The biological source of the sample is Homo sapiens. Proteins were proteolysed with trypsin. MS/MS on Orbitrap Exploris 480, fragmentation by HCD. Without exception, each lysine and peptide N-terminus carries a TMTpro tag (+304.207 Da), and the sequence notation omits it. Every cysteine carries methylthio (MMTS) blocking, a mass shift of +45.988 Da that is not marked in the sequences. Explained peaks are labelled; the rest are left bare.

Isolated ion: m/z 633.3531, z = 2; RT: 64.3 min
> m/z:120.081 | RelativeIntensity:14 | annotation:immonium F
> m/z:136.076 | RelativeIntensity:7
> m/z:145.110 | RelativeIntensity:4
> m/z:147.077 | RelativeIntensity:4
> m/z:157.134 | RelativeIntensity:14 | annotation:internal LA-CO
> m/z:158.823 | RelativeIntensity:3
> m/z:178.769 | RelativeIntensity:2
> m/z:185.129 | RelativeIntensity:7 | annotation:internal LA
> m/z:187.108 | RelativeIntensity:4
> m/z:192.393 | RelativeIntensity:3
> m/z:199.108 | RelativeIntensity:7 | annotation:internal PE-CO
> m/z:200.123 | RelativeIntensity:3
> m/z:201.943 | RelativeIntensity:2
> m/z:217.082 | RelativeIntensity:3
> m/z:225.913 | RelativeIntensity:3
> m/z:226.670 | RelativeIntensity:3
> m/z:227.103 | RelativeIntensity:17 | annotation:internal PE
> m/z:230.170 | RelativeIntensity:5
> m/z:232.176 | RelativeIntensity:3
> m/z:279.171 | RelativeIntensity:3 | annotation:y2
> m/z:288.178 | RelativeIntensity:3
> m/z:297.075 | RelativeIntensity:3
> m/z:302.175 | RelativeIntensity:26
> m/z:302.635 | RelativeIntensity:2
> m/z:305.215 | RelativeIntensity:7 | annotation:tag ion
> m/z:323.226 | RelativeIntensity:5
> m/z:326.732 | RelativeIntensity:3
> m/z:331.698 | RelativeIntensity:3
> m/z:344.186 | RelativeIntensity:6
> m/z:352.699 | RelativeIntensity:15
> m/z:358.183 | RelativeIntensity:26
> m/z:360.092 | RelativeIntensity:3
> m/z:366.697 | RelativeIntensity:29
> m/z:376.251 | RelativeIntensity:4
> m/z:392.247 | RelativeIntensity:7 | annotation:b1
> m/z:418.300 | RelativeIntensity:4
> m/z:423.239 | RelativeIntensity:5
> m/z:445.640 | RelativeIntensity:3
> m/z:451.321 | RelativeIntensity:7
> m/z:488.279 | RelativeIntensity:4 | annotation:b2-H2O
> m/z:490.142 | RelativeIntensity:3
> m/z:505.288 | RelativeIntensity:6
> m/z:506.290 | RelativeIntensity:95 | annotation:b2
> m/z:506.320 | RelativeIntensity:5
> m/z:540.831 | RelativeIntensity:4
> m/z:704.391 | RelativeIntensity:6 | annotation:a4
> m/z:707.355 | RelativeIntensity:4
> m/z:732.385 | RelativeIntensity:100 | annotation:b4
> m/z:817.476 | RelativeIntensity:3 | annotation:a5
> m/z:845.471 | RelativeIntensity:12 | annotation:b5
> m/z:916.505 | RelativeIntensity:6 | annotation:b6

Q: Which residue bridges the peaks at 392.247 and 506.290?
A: For a gap of 114.043, the match is asparagine (N), with residue mass 114.043.

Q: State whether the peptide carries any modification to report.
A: Modifications to report: none.

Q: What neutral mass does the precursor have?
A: First m/z − 1.00728, then × 2: 1264.692 Da.

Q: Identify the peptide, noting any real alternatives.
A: SNPELAAIF
Assignment confidence: highly likely, 85%
Also possible: SNPELAALF [less likely, 15%]
Mass alone cannot separate the I and L versions.

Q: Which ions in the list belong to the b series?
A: b1, b2, b4, b5 and b6.

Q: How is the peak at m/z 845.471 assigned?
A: The annotation at m/z 845.471 is b5, which stands for the first 5 residues (SNPEL), charge 1+.